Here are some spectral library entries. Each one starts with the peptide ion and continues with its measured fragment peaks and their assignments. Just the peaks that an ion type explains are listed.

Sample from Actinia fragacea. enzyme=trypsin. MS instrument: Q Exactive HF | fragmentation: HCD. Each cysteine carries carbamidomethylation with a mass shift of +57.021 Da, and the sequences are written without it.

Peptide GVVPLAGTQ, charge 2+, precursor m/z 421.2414
{101.071, 0.151} immonium Q
{129.102, 1.000} a2
{130.049, 0.521} y1-17
{147.076, 0.969} y1
{157.096, 0.974} b2
{183.148, 0.510} internal PL-28
{197.127, 0.150} internal VP
{211.143, 0.728} internal PL
{230.112, 0.260} y2-18
{248.123, 0.252} y2
{256.164, 0.205} b3
{282.179, 0.419} internal PLA
{287.133, 0.229} y3-18
{339.201, 0.233} internal PLAG
{358.170, 0.399} y4-18
{376.180, 0.151} y4
{440.248, 0.158} internal PLAGT
{568.305, 0.301} y6-18
{586.315, 0.497} y6
Confidence in the match: high, 99%

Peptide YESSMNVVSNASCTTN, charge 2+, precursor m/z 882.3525
{133.043, 0.346} immonium C(cam)
{133.060, 0.812} y1
{136.075, 0.795} immonium Y
{175.107, 0.194} internal TT-28
{203.102, 0.413} internal TT
{216.097, 0.268} y2-18
{217.081, 0.311} y2-17
{234.107, 1.000} y2
{248.069, 0.215} internal SC
{265.117, 0.312} a2
{273.118, 0.275} internal SNA
{293.112, 0.587} b2
{317.145, 0.215} y3-18
{335.154, 0.337} y3
{380.144, 0.260} b3
{420.151, 0.226} internal SSMN
{432.188, 0.220} internal SMNV
{495.183, 0.579} y4
{712.251, 0.194} b6
{794.297, 0.280} b7-17
{811.326, 0.664} b7
{854.323, 0.211} y8
{910.389, 0.278} b8
{1165.475, 0.183} b11-17
Confidence in the match: fairly high, 90%